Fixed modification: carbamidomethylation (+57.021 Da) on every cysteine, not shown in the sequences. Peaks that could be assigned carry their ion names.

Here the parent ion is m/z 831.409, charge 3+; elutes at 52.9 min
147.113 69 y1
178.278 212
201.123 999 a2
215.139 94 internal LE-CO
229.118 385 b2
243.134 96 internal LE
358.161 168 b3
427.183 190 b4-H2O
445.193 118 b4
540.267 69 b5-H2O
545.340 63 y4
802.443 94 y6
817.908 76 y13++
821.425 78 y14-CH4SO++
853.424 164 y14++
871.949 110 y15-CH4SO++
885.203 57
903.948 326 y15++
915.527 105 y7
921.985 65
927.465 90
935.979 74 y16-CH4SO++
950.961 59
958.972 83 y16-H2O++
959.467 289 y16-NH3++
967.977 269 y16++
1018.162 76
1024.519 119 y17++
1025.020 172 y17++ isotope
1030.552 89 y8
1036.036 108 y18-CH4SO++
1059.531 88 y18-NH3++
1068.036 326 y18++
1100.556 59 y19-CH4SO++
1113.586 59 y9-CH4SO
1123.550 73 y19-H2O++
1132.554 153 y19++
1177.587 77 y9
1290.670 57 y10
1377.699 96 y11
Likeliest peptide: DLESLQTAEQSLM(+15.99)DLQERLEK
Probability: 99%
PTMs: oxidation on M13 | Molecular formula: C103H174N28O41S | Calculated mass: 2491.2112 Da | Matched intensity: 91% | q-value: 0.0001 | Residues the ladder does not order: D1-L2, E9-Q10, Q16-E17, R18-E20

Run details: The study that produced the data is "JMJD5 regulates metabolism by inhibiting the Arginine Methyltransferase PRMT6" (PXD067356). Species listed for the study: Homo sapiens and Mus musculus. Protein cleavage by trypsin. Fragmentation: HCD; instrument: Orbitrap Fusion Lumos.